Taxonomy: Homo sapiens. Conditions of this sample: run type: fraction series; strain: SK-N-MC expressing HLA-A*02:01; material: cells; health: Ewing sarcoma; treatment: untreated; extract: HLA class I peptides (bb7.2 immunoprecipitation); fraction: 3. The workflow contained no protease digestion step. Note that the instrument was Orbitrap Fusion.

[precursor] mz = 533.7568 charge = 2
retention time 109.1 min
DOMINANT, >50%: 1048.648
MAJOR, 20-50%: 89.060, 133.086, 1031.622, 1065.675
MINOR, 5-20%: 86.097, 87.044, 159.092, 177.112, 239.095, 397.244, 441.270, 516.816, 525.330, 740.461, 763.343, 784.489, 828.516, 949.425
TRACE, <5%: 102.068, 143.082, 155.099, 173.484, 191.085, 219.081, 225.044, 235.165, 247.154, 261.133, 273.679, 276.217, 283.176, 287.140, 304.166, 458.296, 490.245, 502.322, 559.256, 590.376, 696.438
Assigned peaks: imm(L/I) at 86.097; imm(W) at 159.092; a2 at 191.085; b2 at 219.081; y2 at 304.166; y3 at 490.245; b6-H2O at 559.256; b7 at 763.343; b8 at 949.425
Peptide call: SMASSIWWV
Posterior probability: 0.90
Formula: C50H71N11O13S | Calculated mass: 1065.4954 Da | Backbone bonds with an ion: 4 of 8 | Neutral mass: 1065.499 Da